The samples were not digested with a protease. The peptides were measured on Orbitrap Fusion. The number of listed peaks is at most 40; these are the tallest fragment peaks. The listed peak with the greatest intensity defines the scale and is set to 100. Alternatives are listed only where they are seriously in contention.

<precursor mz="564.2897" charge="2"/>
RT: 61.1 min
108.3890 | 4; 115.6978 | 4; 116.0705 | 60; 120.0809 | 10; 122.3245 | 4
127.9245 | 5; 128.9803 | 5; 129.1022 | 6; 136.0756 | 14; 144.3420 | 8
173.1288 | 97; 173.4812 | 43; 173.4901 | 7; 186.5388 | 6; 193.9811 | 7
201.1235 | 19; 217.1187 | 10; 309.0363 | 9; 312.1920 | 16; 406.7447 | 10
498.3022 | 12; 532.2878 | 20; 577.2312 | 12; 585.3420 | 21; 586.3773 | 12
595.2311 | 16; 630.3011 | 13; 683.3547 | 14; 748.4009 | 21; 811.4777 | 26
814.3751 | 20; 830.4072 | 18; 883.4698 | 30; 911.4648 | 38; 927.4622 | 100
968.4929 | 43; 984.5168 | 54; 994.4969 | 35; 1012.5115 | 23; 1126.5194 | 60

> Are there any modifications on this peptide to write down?
None to report.

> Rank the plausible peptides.
SILDRYYTP
Certainty: confident

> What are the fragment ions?
116.0705 [y1+ +P]; 217.1187 [y2+ +T]; 814.3751 [y6+]; 927.4622 [y7+ +L]; 201.1235 [b2+ +SI]; 585.3420 [b5+ +LDR]; 748.4009 [b6+ +Y]; 911.4648 [b7+ +Y]; 1012.5115 [b8+ +T]; 994.4969 [b8-H2O+]; 173.1288 [a2+]; 883.4698 [a7+]; 984.5168 [a8+]; 498.3022 [internal ILDR]; 136.0756 [imm Y]

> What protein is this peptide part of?
Proteasome subunit beta type-2 (PSMB2, P49721), residues 141 to 149.

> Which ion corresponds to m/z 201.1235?
m/z 201.1235 = b2+; the first 2 residues (SI), charge 1+.

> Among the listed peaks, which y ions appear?
y1, y2, y6 and y7.

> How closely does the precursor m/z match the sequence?
The calculated m/z comes out at 564.2902, for an error of -0.9 ppm.